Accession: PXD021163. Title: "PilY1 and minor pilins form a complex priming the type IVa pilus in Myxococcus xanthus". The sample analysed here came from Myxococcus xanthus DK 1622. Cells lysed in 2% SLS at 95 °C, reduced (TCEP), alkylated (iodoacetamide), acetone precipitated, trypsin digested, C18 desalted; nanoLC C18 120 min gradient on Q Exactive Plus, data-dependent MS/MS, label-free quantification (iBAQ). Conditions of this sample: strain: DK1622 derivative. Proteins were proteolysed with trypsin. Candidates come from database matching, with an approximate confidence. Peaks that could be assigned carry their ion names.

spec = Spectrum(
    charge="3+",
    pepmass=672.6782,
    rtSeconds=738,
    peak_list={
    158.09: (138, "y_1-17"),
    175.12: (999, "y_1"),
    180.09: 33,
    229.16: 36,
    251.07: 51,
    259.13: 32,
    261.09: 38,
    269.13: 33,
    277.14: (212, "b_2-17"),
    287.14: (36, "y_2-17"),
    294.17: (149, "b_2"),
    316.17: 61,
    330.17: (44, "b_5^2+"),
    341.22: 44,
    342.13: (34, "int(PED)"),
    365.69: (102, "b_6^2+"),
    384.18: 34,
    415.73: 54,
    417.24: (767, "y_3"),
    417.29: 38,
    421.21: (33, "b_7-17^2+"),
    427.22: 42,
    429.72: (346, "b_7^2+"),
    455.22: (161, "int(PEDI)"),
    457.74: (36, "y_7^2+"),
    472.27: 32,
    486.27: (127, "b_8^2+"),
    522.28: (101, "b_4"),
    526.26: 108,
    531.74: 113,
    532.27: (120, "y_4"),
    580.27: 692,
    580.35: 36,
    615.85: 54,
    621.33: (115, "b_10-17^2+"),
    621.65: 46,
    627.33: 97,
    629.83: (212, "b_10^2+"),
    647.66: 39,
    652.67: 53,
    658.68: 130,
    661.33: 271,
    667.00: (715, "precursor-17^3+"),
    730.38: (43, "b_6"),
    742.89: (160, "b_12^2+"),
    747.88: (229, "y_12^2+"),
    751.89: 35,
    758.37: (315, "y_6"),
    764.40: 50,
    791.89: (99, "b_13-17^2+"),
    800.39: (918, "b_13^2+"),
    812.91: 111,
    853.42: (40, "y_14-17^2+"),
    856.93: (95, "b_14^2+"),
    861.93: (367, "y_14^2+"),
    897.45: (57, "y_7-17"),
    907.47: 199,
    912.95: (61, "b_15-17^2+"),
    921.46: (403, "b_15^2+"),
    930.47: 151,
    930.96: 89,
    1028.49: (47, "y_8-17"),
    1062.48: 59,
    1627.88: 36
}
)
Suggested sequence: HRVEHAQIMRPEDIER 0.99
Chemical formula: C84H138N30O26S
Theoretical neutral mass: 2015.0119 Da
Precursor mass error: +0.4 ppm
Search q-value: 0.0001
Source protein: Lipoprotein (MXAN_0659, Q1DEJ6)
Position in protein: 428-443
Measured neutral mass: 2015.013 Da